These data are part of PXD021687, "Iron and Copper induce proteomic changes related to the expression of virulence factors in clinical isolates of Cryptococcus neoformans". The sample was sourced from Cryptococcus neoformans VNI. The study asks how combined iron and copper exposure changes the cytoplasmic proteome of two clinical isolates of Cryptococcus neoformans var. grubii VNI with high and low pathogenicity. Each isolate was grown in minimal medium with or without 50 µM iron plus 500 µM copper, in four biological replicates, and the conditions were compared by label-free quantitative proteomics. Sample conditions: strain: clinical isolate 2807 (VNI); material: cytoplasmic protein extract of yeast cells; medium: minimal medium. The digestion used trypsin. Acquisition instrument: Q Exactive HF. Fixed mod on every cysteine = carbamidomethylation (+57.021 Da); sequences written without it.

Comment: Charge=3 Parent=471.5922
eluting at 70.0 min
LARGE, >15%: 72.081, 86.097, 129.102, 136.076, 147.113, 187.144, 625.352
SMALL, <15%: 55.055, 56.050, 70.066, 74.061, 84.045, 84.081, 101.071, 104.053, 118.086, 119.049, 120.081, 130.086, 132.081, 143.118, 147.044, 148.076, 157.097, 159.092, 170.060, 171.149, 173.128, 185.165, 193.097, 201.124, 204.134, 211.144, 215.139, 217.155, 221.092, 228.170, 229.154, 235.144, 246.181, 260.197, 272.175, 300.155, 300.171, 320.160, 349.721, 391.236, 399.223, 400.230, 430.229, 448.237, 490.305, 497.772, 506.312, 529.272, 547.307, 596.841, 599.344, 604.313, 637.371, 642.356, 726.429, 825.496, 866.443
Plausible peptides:
#1 YGVVKNDFVMIK [0.99]
Calculated monoisotopic mass: 1411.7534 Da
Explained intensity: 67%
Bonds covered: 10 of 11
Source protein: Large subunit ribosomal protein L3 (CNAG_01884, J9VXE8)
Location: 315-326
Species: Cryptococcus neoformans
Residues the ladder does not order: N6-D7
Assigned peaks: {"imm V": 72.081, "y1++": 74.061, "imm K-NH3": 84.081, "imm L/I": 86.097, "imm M": 104.053, "imm F": 120.081, "y1-H2O": 129.102, "y1-NH3": 130.086, "imm Y": 136.076, "y1": 147.113, "internal GV": 157.097, "a2": 193.097, "b2": 221.092, "internal VK": 228.170, "y2": 260.197, "b3": 320.160, "y3": 391.236, "y4": 490.305, "y8++": 497.772, "y9++": 547.307, "y10++": 596.841, "y11++": 625.352, "y5": 637.371, "y7": 866.443}